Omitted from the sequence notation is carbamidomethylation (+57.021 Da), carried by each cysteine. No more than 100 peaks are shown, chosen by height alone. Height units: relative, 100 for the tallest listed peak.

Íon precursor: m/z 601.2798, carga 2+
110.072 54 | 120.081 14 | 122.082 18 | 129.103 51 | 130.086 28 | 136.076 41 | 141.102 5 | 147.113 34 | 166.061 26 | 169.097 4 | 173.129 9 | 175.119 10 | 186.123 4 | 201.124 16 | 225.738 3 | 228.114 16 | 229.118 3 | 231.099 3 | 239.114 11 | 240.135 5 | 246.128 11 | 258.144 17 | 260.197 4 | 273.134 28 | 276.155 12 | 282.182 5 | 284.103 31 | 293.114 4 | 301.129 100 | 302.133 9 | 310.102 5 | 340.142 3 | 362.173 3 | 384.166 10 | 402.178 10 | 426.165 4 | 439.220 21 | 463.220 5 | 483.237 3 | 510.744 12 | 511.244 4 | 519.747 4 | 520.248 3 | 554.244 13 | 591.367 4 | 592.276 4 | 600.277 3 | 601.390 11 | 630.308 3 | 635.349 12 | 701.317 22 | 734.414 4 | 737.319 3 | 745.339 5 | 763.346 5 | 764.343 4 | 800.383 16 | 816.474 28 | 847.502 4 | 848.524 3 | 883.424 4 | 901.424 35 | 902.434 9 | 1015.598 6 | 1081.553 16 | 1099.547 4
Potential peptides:
#1 YHTVFDYEK - 0.99
Modified residues: none
Chemical formula: C57H76N12O17
Precursor mass error: -0.1 ppm
Share of listed intensity explained: 71%
Bonds covered: 8 of 8
Source protein: Aspartic proteinase (LOC101258673, A0A3Q7HDP5)
Location: 491-499
Protein's organism: Solanum lycopersicum
Measured neutral mass: 1200.545 Da
Marked peaks: 110.072 is imm. H, 120.081 is imm. F, 129.103 is y1-H2O, 130.086 is y1-NH3, 136.076 is imm. Y, 147.113 is y1, 173.129 is int TV-CO, 201.124 is int TV, 239.114 is int HT, 258.144 is y2-H2O, 273.134 is a2, 276.155 is y2, 293.114 is int YE, 301.129 is b2, 302.133 is b2 13C, 362.173 is int VFD, 384.166 is b3-H2O, 402.178 is b3, 426.165 is int FDY, 439.220 is y3, 463.220 is int TVFD, 483.237 is b4-H2O, 510.744 is y8-H2O^2+, 511.244 is y8-H2O^2+ 13C, 519.747 is y8^2+, 520.248 is y8^2+ 13C, 554.244 is y4, 592.276 is p-H2O^2+, 630.308 is b5-H2O, 701.317 is y5, 745.339 is b6-H2O, 763.346 is b6, 764.343 is b6 13C, 800.383 is y6, 883.424 is y7-H2O, 901.424 is y7, 902.434 is y7 13C

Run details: Species of origin: Solanum lycopersicum. Experimental condition: strain: Micro-Tom; material: stamens from 10 mm floral buds. The digestion used trypsin. The mass spectrometer used for acquisition was Q Exactive.